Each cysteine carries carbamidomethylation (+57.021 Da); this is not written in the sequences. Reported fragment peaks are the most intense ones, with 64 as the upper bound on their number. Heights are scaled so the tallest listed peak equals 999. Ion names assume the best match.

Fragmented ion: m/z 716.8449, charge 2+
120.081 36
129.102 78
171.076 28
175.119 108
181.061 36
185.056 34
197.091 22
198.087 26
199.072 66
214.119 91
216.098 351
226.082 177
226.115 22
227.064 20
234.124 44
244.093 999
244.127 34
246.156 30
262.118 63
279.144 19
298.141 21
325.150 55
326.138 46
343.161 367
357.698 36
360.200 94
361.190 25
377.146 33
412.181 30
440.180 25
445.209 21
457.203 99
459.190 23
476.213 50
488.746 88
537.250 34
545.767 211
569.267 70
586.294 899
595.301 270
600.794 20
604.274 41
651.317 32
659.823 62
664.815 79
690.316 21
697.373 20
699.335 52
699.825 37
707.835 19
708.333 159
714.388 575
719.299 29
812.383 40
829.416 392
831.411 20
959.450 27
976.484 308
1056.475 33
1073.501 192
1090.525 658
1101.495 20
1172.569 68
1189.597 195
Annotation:
175.12	y1 +R
246.16	y2 +A
360.20	y3 +N
586.29	y5 +PE
714.39	y6 +K
357.70	y6++
829.42	y7 +D
976.48	y8 +F
488.75	y8++
1090.53	y9 +N
545.77	y9++
1189.60	y10 +V
595.30	y10++
659.82	y11++ +E
244.09	b2 +NE
343.16	b3 +V
457.20	b4 +N
604.27	b5 +F
719.30	b6 +D
537.25	b9++ +KPE
569.27	y5-NH3
812.38	y7-NH3
959.45	y8-NH3
1172.57	y10-NH3
226.08	b2-H2O
227.06	b2-NH3
325.15	b3-H2O
326.14	b3-NH3
440.18	b4-NH3
216.10	a2
707.84	precursor-H2O++
708.33	precursor-NH3++
214.12	int VN
234.12	int NF-CO
244.13	int DK
262.12	int NF
377.15	int NFD
412.18	int PENA
476.21	int VNFD
120.08	imm. F
Candidate: NEVNFDKPENAR
Conf.: confident, 99%
Modified residues: none; Mass error: +0.7 ppm; Share of listed intensity explained: 88%; Bond coverage: 10 of 11; Protein: Transcription termination factor Rho (rho, P0AG32); Position in protein: 117-128; Taxon: Escherichia coli; Neutral mass: 1431.675 Da; Specificity: one end was not made by the enzyme; Order taken from the database: P8-E9

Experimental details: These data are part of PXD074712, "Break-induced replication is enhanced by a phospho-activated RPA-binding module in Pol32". Species listed for the study: Escherichia coli and Saccharomyces cerevisiae. Sample details: material: recombinant Trx-Pol32 RBM (aa 248-264) fusion protein expressed in E. coli; treatment: in vitro kinase reaction with TAP-tagged Cdc5. The protein sample was treated with trypsin for digestion. Measured on Orbitrap Exploris 480 (HCD).